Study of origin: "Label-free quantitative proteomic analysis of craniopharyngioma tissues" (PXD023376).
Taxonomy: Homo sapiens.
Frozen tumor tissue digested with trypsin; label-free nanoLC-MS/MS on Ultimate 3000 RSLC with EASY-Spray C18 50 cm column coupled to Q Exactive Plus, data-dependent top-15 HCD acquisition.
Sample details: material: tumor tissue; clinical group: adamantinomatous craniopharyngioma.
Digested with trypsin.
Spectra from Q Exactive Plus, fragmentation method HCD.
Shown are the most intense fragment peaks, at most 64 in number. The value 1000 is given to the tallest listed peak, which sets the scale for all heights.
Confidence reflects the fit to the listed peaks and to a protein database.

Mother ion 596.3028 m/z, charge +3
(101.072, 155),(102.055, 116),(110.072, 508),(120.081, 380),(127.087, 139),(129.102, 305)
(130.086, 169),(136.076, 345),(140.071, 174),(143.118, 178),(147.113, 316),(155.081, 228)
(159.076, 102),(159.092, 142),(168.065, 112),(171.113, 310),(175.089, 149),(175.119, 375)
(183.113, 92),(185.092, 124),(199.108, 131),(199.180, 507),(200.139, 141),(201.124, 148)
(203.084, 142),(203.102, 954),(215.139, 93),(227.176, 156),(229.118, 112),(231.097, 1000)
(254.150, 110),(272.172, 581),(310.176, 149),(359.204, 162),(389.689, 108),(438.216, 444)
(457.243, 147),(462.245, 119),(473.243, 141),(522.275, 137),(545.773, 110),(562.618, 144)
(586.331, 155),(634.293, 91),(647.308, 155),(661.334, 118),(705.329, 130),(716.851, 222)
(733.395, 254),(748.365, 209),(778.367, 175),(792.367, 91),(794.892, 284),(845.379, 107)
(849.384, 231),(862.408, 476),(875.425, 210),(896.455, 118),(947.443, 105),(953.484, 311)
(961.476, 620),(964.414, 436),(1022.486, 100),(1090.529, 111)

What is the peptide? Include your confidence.
1. TPGVVENHGYFLNPSR - 99%

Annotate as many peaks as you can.
y1 +R 175.119, y3 +PS 359.204, y4 +N 473.243, y5 +L 586.331, y6 +F 733.395, y7 +Y 896.455, y8 +G 953.484, y9 +H 1090.529, y9++ 545.773, y12++ +VEN 716.851, y14++ +GV 794.892, y15+++ +P 562.618, b2 +TP 199.108, a2 171.113, internal PGV 254.150, Imm-E 102.055, Imm-H 110.072, Imm-F 120.081, Imm-Y 136.076